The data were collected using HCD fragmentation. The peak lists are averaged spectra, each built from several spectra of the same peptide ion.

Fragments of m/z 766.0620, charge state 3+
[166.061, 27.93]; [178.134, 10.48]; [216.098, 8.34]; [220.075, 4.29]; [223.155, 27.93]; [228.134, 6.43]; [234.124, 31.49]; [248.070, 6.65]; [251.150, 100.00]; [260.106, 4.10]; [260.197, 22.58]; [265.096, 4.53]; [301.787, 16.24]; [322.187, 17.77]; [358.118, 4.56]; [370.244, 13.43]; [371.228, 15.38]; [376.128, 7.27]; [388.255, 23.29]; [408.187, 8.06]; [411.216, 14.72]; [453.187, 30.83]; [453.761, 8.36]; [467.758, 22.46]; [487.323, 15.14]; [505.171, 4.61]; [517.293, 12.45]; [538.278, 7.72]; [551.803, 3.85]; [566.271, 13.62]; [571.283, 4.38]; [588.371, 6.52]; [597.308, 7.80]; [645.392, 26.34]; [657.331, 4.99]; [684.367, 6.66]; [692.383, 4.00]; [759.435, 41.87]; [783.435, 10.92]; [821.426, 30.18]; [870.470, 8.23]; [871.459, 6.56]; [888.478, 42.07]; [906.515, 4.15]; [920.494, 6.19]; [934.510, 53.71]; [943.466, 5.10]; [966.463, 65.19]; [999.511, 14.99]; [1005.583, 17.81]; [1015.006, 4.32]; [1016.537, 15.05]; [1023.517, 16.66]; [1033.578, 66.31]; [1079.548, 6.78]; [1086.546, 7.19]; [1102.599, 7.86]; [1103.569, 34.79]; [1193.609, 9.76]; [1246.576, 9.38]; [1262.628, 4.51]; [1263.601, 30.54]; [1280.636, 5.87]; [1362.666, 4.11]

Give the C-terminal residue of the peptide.
Lysine, written K.

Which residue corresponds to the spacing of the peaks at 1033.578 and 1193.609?
Peak-to-peak difference 160.031; matches cysteine (C) with carbamidomethylation, residue mass 160.031.

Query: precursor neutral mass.
Multiplying (m/z − 1.00728) by 3 gives a neutral mass of 2295.164 Da.

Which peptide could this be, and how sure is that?
LHAVRDELVC(cam)SQENGTVQIK
Estimated confidence: 99%
Close rivals: none

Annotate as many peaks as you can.
b2 = 251.15; b9 = 1033.58; b8 = 934.51; y8 = 888.48; y7 = 759.44; y10 = 1103.57; y11 = 1263.60; b7 = 821.43; a2 = 223.16; y6 = 645.39; y3 = 388.26; y2 = 260.20; b8^2+ = 467.76; a9 = 1005.58; b3 = 322.19; y18^2+ = 1023.52; y3-NH3 = 371.23; y4 = 487.32; y9 = 1016.54; y9-NH3 = 999.51; b7^2+ = 411.22; y3-H2O = 370.24; b9^2+ = 517.29; b10 = 1193.61; y11-NH3 = 1246.58; internal SQ = 216.10; y8-H2O = 870.47; b10^2+ = 597.31; internal C(cam)SQ = 376.13; y10-NH3 = 1086.55; internal C(cam)S = 248.07; y8-NH3 = 871.46; y5 = 588.37; internal VQ = 228.13; b11 = 1280.64; internal C(cam)SQE = 505.17; internal C(cam)SQ-H2O = 358.12; b11-H2O = 1262.63; y18-NH3^2+ = 1015.01; internal C(cam)S-CO = 220.08; a8 = 906.52; y12 = 1362.67; internal VC(cam) = 260.11; b6 = 692.38